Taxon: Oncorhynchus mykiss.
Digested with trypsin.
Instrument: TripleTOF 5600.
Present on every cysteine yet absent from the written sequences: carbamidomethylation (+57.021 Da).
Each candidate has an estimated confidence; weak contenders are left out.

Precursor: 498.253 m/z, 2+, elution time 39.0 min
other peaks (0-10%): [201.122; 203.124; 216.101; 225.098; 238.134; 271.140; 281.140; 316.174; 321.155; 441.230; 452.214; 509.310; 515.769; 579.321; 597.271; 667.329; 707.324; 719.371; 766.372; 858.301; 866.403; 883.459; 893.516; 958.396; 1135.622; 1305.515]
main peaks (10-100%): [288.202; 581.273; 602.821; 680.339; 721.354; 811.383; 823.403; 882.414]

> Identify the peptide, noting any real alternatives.
LAMVNEYR
Posterior probability: 99%

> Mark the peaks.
{"b3": 316.174, "y2-NH3": 321.155, "y4": 581.273, "y5": 680.339, "y6": 811.383, "y7": 882.414}